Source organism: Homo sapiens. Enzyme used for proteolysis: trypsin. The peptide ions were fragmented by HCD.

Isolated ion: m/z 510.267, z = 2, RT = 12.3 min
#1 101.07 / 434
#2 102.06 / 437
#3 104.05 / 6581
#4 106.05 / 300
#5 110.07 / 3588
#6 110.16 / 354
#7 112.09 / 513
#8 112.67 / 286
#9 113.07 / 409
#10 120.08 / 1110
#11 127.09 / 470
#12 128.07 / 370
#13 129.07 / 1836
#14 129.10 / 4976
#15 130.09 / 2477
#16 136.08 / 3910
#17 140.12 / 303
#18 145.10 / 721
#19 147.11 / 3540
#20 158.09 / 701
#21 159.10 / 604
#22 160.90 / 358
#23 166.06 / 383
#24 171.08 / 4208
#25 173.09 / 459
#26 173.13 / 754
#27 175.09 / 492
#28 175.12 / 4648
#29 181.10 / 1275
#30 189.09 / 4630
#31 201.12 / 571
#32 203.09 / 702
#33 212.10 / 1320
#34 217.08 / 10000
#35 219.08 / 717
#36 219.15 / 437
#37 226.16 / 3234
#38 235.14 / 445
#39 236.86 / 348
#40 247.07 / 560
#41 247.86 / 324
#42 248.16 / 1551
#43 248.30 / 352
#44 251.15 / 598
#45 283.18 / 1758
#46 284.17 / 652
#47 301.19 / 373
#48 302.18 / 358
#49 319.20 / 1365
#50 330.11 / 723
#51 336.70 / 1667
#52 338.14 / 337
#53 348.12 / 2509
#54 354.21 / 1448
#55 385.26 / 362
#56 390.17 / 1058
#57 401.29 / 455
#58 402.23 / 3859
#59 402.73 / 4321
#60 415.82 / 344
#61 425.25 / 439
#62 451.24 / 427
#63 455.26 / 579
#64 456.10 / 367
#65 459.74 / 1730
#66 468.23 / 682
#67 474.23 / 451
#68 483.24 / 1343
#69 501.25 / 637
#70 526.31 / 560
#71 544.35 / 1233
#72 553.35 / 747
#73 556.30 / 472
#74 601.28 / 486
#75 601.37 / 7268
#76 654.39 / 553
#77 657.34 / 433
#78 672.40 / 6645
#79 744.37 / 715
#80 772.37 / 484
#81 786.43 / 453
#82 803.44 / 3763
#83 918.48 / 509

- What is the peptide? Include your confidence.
  TDMAGPKATK [confident]

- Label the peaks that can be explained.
  internal AG-CO (101.07); immonium M (104.05); internal AG (129.07); y1-H2O (129.10); y1-NH3 (130.09); internal AT-CO (145.10); y1 (147.11); internal AT (173.09); internal MA-CO (175.09); a2 (189.09); internal MA (203.09); b2 (217.08); internal DM-CO (219.08); internal PK (226.16); internal DM (247.07); y2 (248.16); internal GPK (283.18); y6 2+ (301.19); y3 (319.20); b3-H2O (330.11); y7 2+ (336.70); b3 (348.12); internal AGPK (354.21); y8 2+ (402.23); y9 2+ (459.74); prec-H2O 2+ (501.25); y5 (544.35); y6 (601.37); y7-H2O (654.39); y7 (672.40); a8 (744.37); b8 (772.37); y8 (803.44); y9 (918.48)